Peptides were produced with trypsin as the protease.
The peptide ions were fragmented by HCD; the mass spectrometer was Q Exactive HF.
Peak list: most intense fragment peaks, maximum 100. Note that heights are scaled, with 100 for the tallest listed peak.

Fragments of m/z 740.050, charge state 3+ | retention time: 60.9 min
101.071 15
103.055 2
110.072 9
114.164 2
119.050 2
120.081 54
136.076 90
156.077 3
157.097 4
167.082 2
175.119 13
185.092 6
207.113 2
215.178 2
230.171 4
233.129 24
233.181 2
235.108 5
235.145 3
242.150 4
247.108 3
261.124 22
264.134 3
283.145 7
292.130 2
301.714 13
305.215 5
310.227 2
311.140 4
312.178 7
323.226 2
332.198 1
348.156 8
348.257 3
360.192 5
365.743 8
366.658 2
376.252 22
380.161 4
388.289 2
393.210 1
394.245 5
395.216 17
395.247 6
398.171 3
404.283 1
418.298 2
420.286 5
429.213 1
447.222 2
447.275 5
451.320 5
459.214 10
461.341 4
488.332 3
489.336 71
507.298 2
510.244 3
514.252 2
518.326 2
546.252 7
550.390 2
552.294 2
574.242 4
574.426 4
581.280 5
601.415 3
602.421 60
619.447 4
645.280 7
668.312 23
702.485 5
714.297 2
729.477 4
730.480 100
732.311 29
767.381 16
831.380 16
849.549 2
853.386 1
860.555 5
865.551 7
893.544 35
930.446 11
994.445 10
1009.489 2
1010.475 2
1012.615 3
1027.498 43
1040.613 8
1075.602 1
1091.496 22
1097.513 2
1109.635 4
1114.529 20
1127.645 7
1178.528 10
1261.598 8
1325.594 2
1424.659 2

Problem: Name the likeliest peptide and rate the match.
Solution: [TMTpro]-ALIQYFSPYVSADM[Oxidation]HR
Certainty: 0.99

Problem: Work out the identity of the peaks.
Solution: Q immonium 101.071 | H immonium 110.072 | F immonium 120.081 | Y immonium 136.076 | SP-CO internal 157.097 | SP-H2O internal 167.082 | y(1) 175.119 | SP internal 185.092 | FS-CO internal 207.113 | PY-CO internal 233.129 | FS internal 235.108 | IQ internal 242.150 | PY internal 261.124 | QY-CO internal 264.134 | YF-CO internal 283.145 | QY internal 292.130 | tag ion 305.215 | YF internal 311.140 | y(2) 312.178 | SPY internal 348.156 | a(1) 348.257 | PYV internal 360.192 | y(6) 2+ 366.658 | b(1) 376.252 | YFS-H2O internal 380.161 | y(3)-CH4SO 395.216 | YFS internal 398.171 | SPYV internal 447.222 | y(3) 459.214 | a(2) 461.341 | b(2) 489.336 | y(4)-CH4SO 510.244 | y(9)-CH4SO 2+ 514.252 | y(9) 2+ 546.252 | y(4) 574.242 | a(3) 574.426 | y(5)-CH4SO 581.280 | b(3) 602.421 | y(5) 645.280 | y(6)-CH4SO 668.312 | a(4) 702.485 | y(6)-H2O 714.297 | b(4) 730.480 | y(6) 732.311 | y(7)-CH4SO 767.381 | y(7) 831.380 | a(5) 865.551 | b(5) 893.544 | y(8)-CH4SO 930.446 | y(8) 994.445 | a(6) 1012.615 | y(9)-CH4SO 1027.498 | b(6) 1040.613 | y(9) 1091.496 | b(7)-H2O 1109.635 | y(10)-CH4SO 1114.529 | b(7) 1127.645 | y(10) 1178.528 | y(11)-CH4SO 1261.598 | y(11) 1325.594 | y(12)-CH4SO 1424.659

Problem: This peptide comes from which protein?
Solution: COP9 signalosome complex subunit 1 (GPS1, Q13098), residues 373 to 388.